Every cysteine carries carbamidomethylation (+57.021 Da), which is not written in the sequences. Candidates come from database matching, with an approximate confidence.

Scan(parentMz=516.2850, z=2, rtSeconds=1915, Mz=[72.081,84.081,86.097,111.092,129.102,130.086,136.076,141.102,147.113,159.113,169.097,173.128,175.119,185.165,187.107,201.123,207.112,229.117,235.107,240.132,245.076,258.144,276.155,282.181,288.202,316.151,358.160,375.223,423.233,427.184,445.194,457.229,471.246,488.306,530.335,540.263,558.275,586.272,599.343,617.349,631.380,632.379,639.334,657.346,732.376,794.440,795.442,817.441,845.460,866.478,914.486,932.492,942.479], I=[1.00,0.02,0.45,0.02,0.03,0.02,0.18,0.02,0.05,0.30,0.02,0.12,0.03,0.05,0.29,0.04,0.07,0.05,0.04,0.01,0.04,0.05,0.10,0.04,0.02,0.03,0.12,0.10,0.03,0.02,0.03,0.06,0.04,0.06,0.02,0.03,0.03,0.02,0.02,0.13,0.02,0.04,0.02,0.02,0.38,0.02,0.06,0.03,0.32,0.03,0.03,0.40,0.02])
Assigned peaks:
y1 +K 147.113
y2 +E 276.155
y3 +V 375.223
y4 +L 488.306
y5 +E 617.349
y6 +D 732.376
y7 +I 845.460
y7²⁺ 423.233
y8 +S 932.492
b2 +VS 187.107
b6 657.346
y1-H2O 129.102
y1-NH3 130.086
y2-H2O 258.144
y5-H2O 599.343
y8-H2O 914.486
b2-H2O 169.097
b3-H2O 282.181
b6-H2O 639.334
a2 159.113
int SI-CO 173.128
int SI 201.123
int ID 229.117
int DE 245.076
int SID 316.151
int IDE 358.160
int SIDE 445.194
int DELV 457.229
int IDEL 471.246
imm V 72.081
imm K-NH3 84.081
imm L/I 86.097
Top candidate: VSIDELVEK (99%)
Calculated mass: 1030.5546 Da
Error: +0.8 ppm
Backbone bonds with an ion: 8 of 8
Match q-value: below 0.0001
Protein match: Elongation factor 1-beta (NEZAVI_LOCUS13767, A0A9P0HPP7)
Location: 203-211
Measured neutral mass: 1030.555 Da
Residues the ladder does not order: none

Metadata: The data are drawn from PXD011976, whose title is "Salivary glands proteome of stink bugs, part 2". The sample is from Nezara viridula. Sample details: material: salivary glands; sex and stage: mature female; extract: soluble protein extract, trypsin digest. Proteolysis: trypsin. Acquisition instrument: Q Exactive Plus.